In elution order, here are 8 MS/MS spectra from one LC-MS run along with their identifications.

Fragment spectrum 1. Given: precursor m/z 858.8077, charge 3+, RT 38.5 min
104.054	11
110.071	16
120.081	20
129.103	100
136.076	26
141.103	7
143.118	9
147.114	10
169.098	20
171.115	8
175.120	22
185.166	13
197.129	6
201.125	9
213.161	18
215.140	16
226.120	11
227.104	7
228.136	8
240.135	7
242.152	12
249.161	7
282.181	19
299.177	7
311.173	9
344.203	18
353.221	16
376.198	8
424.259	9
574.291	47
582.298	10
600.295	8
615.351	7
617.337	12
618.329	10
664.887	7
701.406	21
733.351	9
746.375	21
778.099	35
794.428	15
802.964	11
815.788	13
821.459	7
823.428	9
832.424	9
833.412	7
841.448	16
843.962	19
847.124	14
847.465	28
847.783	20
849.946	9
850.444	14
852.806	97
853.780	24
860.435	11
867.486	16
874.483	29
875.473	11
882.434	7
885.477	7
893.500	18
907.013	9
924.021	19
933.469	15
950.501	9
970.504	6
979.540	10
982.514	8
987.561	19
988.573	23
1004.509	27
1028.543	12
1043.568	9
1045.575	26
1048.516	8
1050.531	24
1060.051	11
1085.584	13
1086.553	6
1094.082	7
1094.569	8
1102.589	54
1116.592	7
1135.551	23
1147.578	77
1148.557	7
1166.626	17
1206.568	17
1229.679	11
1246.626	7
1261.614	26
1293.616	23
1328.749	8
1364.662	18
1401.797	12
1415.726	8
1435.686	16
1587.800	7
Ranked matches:
- ELKNDQIEYIVNKLKEQINSR (99%)
Calculated monoisotopic mass: 2573.3813 Da
Intensity explained: 37%
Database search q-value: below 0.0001
Order taken from the database: Y9-I10, N12-K13, N19-S20
Peak annotations:
  136.076 immonium Y
  175.120 y1
  215.140 a2
  353.221 b3-H2O
  376.198 y3
  582.298 b5-H2O
  600.295 b5
  615.351 y10++
  617.337 y5
  664.887 y11++
  746.375 y6
  778.099 y19+++
  794.428 b13++
  802.964 y13++
  815.788 y20+++
  823.428 b7-H2O
  841.448 b7
  852.806 parent-H2O+++
  867.486 y14++
  874.483 y7
  924.021 y15++
  979.540 b16++
  987.561 y8
  988.573 y8 13C
  1043.568 b17++
  1045.575 y17++
  1094.082 y18-NH3++
  1102.589 y18++
  1166.626 y19++
  1229.679 y10
  1246.626 b10
  1328.749 y11

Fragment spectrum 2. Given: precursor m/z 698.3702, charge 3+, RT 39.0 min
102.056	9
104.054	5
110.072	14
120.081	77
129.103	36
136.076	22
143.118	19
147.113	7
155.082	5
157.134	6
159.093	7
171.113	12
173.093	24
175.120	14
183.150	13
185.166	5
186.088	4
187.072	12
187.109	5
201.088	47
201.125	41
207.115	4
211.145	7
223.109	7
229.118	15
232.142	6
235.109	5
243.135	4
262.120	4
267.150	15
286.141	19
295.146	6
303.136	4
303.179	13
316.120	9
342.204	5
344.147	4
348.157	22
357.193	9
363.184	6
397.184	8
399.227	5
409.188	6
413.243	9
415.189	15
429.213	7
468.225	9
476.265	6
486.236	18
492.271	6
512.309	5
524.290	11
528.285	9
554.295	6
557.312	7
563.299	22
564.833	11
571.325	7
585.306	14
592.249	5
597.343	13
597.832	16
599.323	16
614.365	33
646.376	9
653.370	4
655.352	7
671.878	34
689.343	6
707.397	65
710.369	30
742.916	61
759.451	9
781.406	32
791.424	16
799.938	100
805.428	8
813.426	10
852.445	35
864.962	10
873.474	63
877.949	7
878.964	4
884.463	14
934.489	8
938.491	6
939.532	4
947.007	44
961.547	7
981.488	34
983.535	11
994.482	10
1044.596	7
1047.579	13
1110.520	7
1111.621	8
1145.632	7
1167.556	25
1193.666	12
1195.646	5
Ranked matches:
- AEFFNAADVTAAAIRIEQR (99%)
Calculated monoisotopic mass: 2092.0702 Da
Intensity explained: 50%
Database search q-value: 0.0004
Species: Nitratidesulfovibrio vulgaris
Order taken from the database: A1-E2, T10-E17
Peak annotations:
  102.056 immonium E
  120.081 immonium F
  173.093 a2
  175.120 y1
  186.088 internal-NA
  187.072 internal-AD
  201.088 b2
  201.125 internal-VT
  243.135 internal-IE
  262.120 internal-FN
  267.150 internal-FF-CO
  295.146 internal-FF
  303.179 y2
  342.204 y5-H2O++
  348.157 b3
  409.188 internal-FFN
  528.285 y4-NH3
  564.833 y10++
  592.249 b5-NH3
  614.365 y11++
  671.878 y12++
  707.397 y13++
  742.916 y14++
  791.424 y15-NH3++
  799.938 y15++
  864.962 y16-NH3++
  873.474 y16++
  938.491 y17-NH3++
  947.007 y17++
  1111.621 y10-NH3
Probable co-eluting peptide: DLGEEAAFSLMGR, charge 2, m/z 698.34; its peaks: b2 229.118, y2 232.142, b3 286.141, y3 363.184, y4 476.265, y5 563.299, y6 710.369, y7 781.406, y8 852.445, y9 981.488, y11 1167.556

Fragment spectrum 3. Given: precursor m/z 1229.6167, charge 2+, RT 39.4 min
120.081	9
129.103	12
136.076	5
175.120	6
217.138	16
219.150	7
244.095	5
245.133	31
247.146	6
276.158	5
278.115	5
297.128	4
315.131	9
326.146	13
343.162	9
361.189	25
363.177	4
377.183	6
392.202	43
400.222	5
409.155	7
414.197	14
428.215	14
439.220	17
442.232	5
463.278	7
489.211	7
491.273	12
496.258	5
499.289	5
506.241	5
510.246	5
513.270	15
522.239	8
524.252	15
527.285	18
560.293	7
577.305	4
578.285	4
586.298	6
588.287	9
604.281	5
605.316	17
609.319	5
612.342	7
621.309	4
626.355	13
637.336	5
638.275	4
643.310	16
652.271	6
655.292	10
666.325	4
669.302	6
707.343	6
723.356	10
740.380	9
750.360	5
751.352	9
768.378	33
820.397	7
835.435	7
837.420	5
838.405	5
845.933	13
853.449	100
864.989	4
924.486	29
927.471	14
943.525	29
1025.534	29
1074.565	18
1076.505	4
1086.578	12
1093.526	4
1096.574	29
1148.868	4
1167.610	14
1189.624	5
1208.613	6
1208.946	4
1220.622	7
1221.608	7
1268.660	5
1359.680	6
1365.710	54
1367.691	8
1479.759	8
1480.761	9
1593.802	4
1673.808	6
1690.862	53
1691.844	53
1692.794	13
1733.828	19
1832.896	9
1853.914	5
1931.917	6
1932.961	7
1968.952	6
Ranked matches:
- MIFVNYPNNPTAATAPLGFYEK (99%)
Calculated monoisotopic mass: 2457.2039 Da
Intensity explained: 63%
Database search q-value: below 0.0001
Species: Nitratidesulfovibrio vulgaris
Order taken from the database: M1-I2, P16-L17, E21-K22
Peak annotations:
  120.081 immonium F
  129.103 y1-H2O
  136.076 immonium Y
  217.138 a2
  219.150 internal-FV-CO
  245.133 b2
  247.146 internal-FV
  276.158 y2
  278.115 internal-NY
  326.146 internal-PNN
  361.189 internal-FVN
  377.183 internal-VNY
  392.202 b3
  439.220 y3
  442.232 internal-PTAAT
  463.278 a4
  489.211 internal-NYPN
  491.273 b4
  513.270 internal-PTAATA
  524.252 internal-FVNY
  586.298 y4
  588.287 b5-NH3
  605.316 b5
  643.310 y5
  707.343 internal-PLGFYE
  740.380 y14++
  750.360 b6-H2O
  751.352 b6-NH3
  768.378 b6
  835.435 y7-H2O
  837.420 y16-NH3++
  845.933 y16++
  853.449 y7
  924.486 y8
  927.471 y17++
  1025.534 y9
  1076.505 b9-NH3
  1093.526 b9
  1096.574 y10
  1167.610 y11
  1220.622 parent-H2O++
  1268.660 y12
  1365.710 y13
  1479.759 y14
  1480.761 y14 13C
  1593.802 y15
  1673.808 y16-NH3
  1690.862 y16
  1853.914 y17

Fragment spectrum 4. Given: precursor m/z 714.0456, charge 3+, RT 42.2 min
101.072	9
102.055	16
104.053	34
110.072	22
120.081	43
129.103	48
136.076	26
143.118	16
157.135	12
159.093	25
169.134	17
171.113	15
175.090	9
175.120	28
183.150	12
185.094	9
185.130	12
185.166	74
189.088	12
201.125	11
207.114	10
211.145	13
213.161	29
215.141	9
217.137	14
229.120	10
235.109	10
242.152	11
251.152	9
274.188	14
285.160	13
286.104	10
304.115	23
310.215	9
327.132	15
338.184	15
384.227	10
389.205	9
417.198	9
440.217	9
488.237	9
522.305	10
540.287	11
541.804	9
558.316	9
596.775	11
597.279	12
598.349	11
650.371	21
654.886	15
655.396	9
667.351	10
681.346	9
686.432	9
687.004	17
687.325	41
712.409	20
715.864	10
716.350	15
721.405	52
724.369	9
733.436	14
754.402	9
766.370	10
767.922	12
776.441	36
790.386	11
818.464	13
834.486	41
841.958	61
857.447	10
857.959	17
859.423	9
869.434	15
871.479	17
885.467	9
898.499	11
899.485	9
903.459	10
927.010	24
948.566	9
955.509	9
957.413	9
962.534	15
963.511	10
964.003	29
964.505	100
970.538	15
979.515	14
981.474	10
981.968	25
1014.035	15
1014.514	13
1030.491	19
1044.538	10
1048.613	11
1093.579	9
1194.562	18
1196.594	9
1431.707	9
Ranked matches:
- ESAGLMQDLIALGGENIPRR (99%)
Calculated monoisotopic mass: 2139.1106 Da
Intensity explained: 20%
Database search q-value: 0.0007
Species: Nitratidesulfovibrio vulgaris
Order taken from the database: E1-S2, G4-L5, A11-L12, G13-E15, N16-R19
Peak annotations:
  101.072 immonium Q
  102.055 a1
  104.053 immonium M
  175.120 y1
  189.088 a2
  327.132 b4-H2O
  440.217 b5-H2O
  541.804 y10++
  598.349 y11++
  654.886 y12++
  655.396 y5
  712.409 y13++
  767.922 y14-NH3++
  776.441 y14++
  841.958 y15++
  898.499 y8
  927.010 y17++
  962.534 y18++

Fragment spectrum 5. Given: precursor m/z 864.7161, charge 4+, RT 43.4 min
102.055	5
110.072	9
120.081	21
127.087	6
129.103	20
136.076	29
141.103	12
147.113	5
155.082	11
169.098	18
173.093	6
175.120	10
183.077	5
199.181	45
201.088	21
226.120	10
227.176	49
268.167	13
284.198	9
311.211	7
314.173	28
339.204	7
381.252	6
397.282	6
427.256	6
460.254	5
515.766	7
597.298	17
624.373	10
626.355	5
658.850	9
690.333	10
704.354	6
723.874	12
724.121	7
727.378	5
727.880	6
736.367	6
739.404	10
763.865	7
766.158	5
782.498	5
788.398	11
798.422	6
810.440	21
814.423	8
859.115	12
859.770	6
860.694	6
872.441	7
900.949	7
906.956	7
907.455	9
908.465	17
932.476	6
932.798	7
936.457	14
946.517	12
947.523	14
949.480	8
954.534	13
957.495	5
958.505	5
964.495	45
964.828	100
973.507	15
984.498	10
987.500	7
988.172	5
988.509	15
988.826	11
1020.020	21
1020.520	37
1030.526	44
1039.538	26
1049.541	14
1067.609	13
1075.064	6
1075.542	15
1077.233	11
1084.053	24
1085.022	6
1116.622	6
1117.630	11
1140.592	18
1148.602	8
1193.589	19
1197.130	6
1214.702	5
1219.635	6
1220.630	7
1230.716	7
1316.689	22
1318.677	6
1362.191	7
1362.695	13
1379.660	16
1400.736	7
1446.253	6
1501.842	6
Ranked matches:
- LLLGPAPAPADNRPFIPFDHPAVLAEFEIGDR (99%)
Calculated monoisotopic mass: 3454.8038 Da
Intensity explained: 45%
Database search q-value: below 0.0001
Species: Nitratidesulfovibrio vulgaris
Order taken from the database: P7-A8, P9-D11, N12-I16, P17-D19, A25-E26, F27-E28, I29-D31
Peak annotations:
  102.055 immonium E
  110.072 immonium H
  120.081 immonium F
  175.120 y1
  199.181 a2
  226.120 internal-GPA
  227.176 b2
  268.167 internal-LGP
  284.198 internal-LLG
  339.204 internal-LGPA
  381.252 internal-LLGP
  397.282 b4
  460.254 y4
  658.850 y12++
  727.378 y13++
  727.880 y13++ 13C
  736.367 y6
  906.956 y16++
  907.455 y16++ 13C
  908.465 y24+++
  936.457 y8
  964.495 y26+++
  964.828 y26+++ 13C
  988.172 y27+++
  988.509 y27+++ 13C
  1020.520 y28+++
  1039.538 y29+++
  1049.541 y9
  1077.233 y30+++
  1148.602 y10
  1219.635 y11
  1220.630 y21++
  1316.689 y12
  1362.191 y24++
  1362.695 y24++ 13C
  1446.253 y26++
Probable co-eluting peptide: EALLQAAKELFGEYGYADTTFKK, charge 3, m/z 865.12; its peaks: y1 147.113, b2 201.088, b3 314.173, b4 427.256, y5 624.373, b6 626.355, y6 739.404, y7 810.440, b9 954.534, y8 973.507, y9 1030.526, b10 1067.609, y10 1193.589, y12 1379.660

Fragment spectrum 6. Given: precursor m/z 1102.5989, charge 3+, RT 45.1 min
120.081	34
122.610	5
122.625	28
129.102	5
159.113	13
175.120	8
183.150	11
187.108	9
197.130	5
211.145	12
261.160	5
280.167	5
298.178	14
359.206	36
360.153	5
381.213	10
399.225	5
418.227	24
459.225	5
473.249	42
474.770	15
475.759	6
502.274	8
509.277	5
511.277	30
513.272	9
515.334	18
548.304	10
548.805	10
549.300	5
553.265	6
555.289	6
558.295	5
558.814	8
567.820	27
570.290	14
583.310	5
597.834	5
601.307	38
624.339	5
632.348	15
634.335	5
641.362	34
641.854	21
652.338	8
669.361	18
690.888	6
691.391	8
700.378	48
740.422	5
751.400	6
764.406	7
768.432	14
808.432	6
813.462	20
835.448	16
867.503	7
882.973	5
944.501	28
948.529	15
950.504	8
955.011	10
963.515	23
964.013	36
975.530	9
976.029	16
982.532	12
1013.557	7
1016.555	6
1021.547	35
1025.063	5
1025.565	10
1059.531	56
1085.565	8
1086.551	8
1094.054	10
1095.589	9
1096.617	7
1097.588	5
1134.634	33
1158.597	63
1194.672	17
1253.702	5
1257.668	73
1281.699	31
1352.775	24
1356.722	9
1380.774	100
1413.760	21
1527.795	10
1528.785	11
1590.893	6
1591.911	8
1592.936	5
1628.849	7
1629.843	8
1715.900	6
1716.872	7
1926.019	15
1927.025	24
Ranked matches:
- SVPDRPGVAAAIFVPLSTNGVVVDMIVQNPSR (99%)
Calculated monoisotopic mass: 3304.7602 Da
Intensity explained: 72%
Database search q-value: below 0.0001
Species: Nitratidesulfovibrio vulgaris
Order taken from the database: S1-V2, P3-R5, G7-V8, P15-L16, P30-S31
Peak annotations:
  120.081 immonium F
  159.113 a2
  175.120 y1
  183.150 internal-PL-CO
  187.108 b2
  197.130 internal-VP
  211.145 internal-PL
  261.160 internal-IF
  280.167 internal-PLS-H2O
  298.178 internal-PLS
  359.206 y3
  360.153 internal-STNG
  399.225 internal-PLST
  473.249 y4
  475.759 b10++
  502.274 b11-H2O++
  511.277 b11++
  513.272 internal-PLSTN
  555.289 b5
  558.814 b12-H2O++
  567.820 b12++
  570.290 internal-PLSTNG
  601.307 y5
  632.348 b13-H2O++
  634.335 b6-H2O
  652.338 b6
  690.888 b14++
  691.391 b14++ 13C
  700.378 y6
  764.406 y14++
  808.432 b8
  813.462 y7
  944.501 y8
  950.504 b10
  963.515 y18++
  964.013 y18++ 13C
  975.530 b20++
  976.029 b20++ 13C
  1016.555 b21-NH3++
  1021.547 b11
  1025.063 b21++
  1025.565 b21++ 13C
  1059.531 y9
  1134.634 b12
  1158.597 y10
  1253.702 a13
  1257.668 y11
  1281.699 b13
  1352.775 a14
  1380.774 b14
  1413.760 y13
  1527.795 y14
  1590.893 b16
  1628.849 y15
  1629.843 y15 13C
  1926.019 y18
  1927.025 y18 13C

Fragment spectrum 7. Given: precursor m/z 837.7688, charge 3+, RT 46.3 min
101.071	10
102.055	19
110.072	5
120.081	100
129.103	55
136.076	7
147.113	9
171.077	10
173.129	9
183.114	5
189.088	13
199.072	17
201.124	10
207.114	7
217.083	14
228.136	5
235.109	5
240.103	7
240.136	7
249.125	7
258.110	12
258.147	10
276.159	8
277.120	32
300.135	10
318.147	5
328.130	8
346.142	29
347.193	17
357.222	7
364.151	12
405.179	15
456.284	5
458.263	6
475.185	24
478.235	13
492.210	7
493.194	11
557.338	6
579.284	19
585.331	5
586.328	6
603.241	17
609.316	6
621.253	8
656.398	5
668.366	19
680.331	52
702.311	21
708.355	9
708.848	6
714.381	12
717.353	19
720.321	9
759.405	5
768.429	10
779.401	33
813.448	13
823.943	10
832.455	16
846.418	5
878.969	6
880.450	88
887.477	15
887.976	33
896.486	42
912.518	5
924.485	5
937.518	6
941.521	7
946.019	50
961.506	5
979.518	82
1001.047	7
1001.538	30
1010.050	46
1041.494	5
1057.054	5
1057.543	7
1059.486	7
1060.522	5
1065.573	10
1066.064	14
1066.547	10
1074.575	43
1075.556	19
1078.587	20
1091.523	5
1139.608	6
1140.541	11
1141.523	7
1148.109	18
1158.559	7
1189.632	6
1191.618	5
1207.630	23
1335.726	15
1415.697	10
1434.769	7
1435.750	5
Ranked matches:
- ESFEQVQQTVKEVVTVTTMAEK (99%)
Calculated monoisotopic mass: 2510.2574 Da
Intensity explained: 83%
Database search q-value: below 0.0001
Species: Nitratidesulfovibrio vulgaris
Order taken from the database: T9-V10
Peak annotations:
  101.071 immonium Q
  102.055 a1
  120.081 immonium F
  129.103 y1-H2O
  147.113 y1
  173.129 internal-TV-CO
  183.114 internal-TV-H2O
  189.088 a2
  199.072 b2-H2O
  201.124 internal-TV
  207.114 internal-SF-CO
  217.083 b2
  228.136 internal-QV
  235.109 internal-SF
  249.125 internal-FE-CO
  258.110 internal-EQ
  258.147 y2-H2O
  276.159 y2
  277.120 internal-FE
  346.142 b3-H2O
  347.193 y3
  364.151 b3
  405.179 internal-FEQ
  456.284 internal-VKEV
  458.263 internal-TVKE
  475.185 b4-H2O
  478.235 y4
  492.210 internal-SFEQ
  493.194 b4
  579.284 y5
  603.241 b5-H2O
  621.253 b5
  668.366 y12++
  680.331 y6
  702.311 b6-H2O
  717.353 b12++
  720.321 b6
  768.429 y14++
  779.401 y7
  823.943 y15-NH3++
  832.455 y15++
  880.450 y8
  887.477 y16-H2O++
  887.976 y16-NH3++
  896.486 y16++
  946.019 y17++
  961.506 y9-H2O
  979.518 y9
  1001.047 y18-H2O++
  1001.538 y18-NH3++
  1010.050 y18++
  1059.486 b9-H2O
  1065.573 y19-H2O++
  1066.064 y19-NH3++
  1074.575 y19++
  1078.587 y10
  1148.109 y20++
  1158.559 b10-H2O
  1191.618 y21++
  1207.630 y11
  1335.726 y12
  1415.697 b12-H2O

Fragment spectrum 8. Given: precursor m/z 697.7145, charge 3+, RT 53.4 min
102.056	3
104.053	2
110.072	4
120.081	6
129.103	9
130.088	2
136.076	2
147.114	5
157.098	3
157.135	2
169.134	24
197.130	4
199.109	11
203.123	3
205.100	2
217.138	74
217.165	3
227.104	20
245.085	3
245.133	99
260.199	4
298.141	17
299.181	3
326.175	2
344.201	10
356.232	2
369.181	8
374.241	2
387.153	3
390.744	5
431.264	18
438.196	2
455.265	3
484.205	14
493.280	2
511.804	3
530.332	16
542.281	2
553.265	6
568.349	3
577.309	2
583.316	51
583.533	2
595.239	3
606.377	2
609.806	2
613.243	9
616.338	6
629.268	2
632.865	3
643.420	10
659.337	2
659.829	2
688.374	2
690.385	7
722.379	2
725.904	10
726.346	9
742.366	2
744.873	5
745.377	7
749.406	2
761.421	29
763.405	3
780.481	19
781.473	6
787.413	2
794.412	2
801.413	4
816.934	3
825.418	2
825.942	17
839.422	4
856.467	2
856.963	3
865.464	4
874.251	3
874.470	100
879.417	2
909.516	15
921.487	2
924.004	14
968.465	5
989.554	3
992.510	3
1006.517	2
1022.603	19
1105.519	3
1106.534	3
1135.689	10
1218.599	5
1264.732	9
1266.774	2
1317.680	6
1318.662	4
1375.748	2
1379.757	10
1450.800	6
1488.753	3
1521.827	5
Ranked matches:
- IMVPEAADEILEHIVGNIK (99%)
Calculated monoisotopic mass: 2090.1082 Da
Intensity explained: 82%
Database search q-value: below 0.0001
Species: Methanococcus maripaludis
Order taken from the database: I1-M2
Peak annotations:
  102.056 immonium E
  104.053 immonium M
  110.072 immonium H
  129.103 y1-H2O
  130.088 y1-NH3
  147.114 y1
  157.098 internal-VG
  169.134 internal-VP-CO
  197.130 internal-VP
  199.109 internal-PE-CO
  217.138 a2
  227.104 internal-PE
  245.133 b2
  260.199 y2
  298.141 internal-PEA
  326.175 internal-VPE
  344.201 b3
  356.232 y3-H2O
  369.181 internal-PEAA
  374.241 y3
  387.153 internal-EAAD
  390.744 y7++
  431.264 y4
  455.265 y8++
  484.205 internal-PEAAD
  493.280 internal-ILEH
  511.804 y9++
  530.332 y5
  568.349 y10++
  583.316 y16+++
  616.338 y17+++
  632.865 y11++
  643.420 y6
  690.385 y12++
  725.904 y13++
  761.421 y14++
  780.481 y7
  816.934 y15-H2O++
  825.942 y15++
  865.464 y16-H2O++
  874.470 y16++
  909.516 y8
  924.004 y17++
  1022.603 y9
  1135.689 y10
  1264.732 y11
  1379.757 y12
  1450.800 y13
  1521.827 y14

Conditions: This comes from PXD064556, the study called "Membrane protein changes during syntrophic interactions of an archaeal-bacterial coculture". The study covers Nitratidesulfovibrio vulgaris str. Hildenborough and Methanococcus maripaludis S2. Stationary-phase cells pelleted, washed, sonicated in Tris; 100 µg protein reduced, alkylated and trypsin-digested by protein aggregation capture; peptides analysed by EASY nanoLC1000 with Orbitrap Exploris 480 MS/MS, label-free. Digestion: trypsin. The instrument was Orbitrap Exploris 480, and the fragmentation method was HCD.